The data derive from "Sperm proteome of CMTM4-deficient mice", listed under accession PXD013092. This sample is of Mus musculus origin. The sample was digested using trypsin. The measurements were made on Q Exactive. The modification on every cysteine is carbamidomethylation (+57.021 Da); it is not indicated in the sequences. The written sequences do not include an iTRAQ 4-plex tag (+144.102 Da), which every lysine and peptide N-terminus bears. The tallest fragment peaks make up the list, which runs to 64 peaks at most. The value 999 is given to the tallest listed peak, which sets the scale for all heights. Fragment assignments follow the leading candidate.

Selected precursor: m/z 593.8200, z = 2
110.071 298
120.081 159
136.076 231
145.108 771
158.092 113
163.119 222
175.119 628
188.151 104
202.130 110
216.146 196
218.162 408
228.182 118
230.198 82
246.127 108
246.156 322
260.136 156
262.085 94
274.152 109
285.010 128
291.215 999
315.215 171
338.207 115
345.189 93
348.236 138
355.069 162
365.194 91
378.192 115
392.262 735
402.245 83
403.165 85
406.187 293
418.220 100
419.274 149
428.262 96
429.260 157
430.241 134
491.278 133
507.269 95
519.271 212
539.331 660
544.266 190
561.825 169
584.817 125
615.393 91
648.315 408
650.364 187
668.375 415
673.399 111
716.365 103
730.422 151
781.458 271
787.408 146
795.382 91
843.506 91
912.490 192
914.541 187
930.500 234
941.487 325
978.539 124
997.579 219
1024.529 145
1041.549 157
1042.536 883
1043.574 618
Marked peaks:
- y1, 291.215
- whole tag, 145.108
- y2, 392.262
- y3, 539.331
- y4, 668.375
- b4, 648.315
- a1, 218.162
- y6, 941.487
- b1, 246.156
- b2, 406.187
- y5, 781.458
- b3, 519.271
- y4-H2O, 650.364
- immonium F, 120.081
- a3, 491.278
- prec-H2O++, 584.817
- a2, 378.192
- b5, 795.382
- int(CLE), 403.165
Candidate: TCLEFTK (confidence 99%)
Formula: C47[13C]6H87N11[15N]2O15S
Calculated monoisotopic mass: 1185.6307 Da
Mass error: -4.4 ppm
Explained intensity: 45%
From protein: Lipase member H (Lipi, F6YQT7)
Position in protein: 36-42
Neutral mass: 1185.625 Da